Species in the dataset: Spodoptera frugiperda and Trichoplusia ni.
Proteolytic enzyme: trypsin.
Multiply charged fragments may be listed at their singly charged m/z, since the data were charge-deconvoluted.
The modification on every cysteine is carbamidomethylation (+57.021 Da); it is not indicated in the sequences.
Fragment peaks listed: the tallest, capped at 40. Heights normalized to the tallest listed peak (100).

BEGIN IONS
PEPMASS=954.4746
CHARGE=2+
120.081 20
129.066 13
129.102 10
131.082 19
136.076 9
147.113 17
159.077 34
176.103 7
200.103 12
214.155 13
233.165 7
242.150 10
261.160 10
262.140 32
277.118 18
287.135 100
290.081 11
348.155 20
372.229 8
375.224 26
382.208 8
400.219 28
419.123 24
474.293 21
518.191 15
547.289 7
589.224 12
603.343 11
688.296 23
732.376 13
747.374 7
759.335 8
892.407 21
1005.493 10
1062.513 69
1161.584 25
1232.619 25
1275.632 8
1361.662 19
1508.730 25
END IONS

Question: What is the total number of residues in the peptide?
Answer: 17 residues in total.

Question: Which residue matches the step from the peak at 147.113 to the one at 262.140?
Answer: Here the gap is 115.027, a match for aspartate (D) with its residue mass of 115.027.

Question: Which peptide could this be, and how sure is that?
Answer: SAQIFEAVGLCEEVIDK
Estimated probability: 99%

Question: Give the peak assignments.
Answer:
Imm-F: 120.08
y1-H2O: 129.10
a2: 131.08
y1: 147.11
b2: 159.08
AQ internal: 200.10
QI-CO internal: 214.16
IF-CO internal: 233.17
QI internal: 242.15
IF internal: 261.16
y2: 262.14
FE internal: 277.12
b3: 287.14
CE internal: 290.08
FEA internal: 348.16
y3: 375.22
b4-H2O: 382.21
b4: 400.22
CEE internal: 419.12
y4: 474.29
CEEV internal: 518.19
b5: 547.29
y6: 732.38
b7: 747.37
y7: 892.41
y8: 1005.49
y9: 1062.51
y10: 1161.58
y11: 1232.62
y12: 1361.66
y13: 1508.73

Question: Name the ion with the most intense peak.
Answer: The peak at m/z 287.135 is assigned to b3, which represents the first 3 residues (SAQ), charge 1+.

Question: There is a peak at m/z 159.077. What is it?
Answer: What appears at m/z 159.077 is b2, namely the first 2 residues (SA), charge 1+.